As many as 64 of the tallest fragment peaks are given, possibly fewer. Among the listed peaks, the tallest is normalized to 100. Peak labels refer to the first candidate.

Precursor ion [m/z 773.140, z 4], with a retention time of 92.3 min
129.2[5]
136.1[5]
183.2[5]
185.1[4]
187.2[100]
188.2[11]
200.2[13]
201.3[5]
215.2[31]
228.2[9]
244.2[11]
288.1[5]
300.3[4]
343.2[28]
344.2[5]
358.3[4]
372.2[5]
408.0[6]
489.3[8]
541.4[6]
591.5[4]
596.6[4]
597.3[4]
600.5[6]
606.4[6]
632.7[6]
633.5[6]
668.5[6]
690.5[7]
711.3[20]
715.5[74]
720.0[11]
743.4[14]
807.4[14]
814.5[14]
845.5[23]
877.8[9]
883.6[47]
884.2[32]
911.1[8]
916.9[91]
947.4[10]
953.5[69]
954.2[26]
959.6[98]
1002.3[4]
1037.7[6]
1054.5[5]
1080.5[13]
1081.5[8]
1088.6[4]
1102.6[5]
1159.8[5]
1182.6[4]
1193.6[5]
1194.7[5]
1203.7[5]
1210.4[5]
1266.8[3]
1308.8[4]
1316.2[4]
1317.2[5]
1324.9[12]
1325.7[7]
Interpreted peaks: 187.2 = a2; 959.6 = y26+++ or y8-H2O; 916.9 = y25+++; 883.6 = y24+++; 215.2 = b2; 343.2 = b3; 845.5 = y23+++; 807.4 = y22+++; 814.5 = y7; 743.4 = y6; 1080.5 = y9; 1324.9 = y24++; 244.2 = y2; 877.8 = y24-H2O+++ or y24-NH3+++; 489.3 = y8++; 1081.5 = y9 iso1; 690.5 = y12++; 606.4 = y5; 136.1 = imm. Y; 1210.4 = y22++; 372.2 = y6++; 129.2 = y1-H2O; 1159.8 = y21++; 1193.6 = y10; 1194.7 = y10 iso1; 1002.3 = y18++; 358.3 = y3
First choice: TIQVDNTDAEGRLILADALCYAHTFNPK - very strong, 99%
Backbone bonds with an ion: 16 of 27; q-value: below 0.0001; Protein: Cytosol aminopeptidase (Lap3, Q9CPY7); Residues: 357-384; Species: Mus musculus; Observed mass: 3088.531 Da; Residues whose order the peaks leave open: T1-I2, D8-E10, G11-A16, D17-A18, T24-F25, P27-K28

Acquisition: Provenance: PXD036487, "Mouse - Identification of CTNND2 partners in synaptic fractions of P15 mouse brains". Organism: Mus musculus. Conditions of this sample: strain: Swiss; material: brain synaptic membrane fraction; time: postnatal day 15. Digestion enzyme: trypsin. Peptides were fragmented with HCD and the spectra were recorded on Orbitrap Fusion. Fragment masses are of low resolution, good to about 0.5 m/z.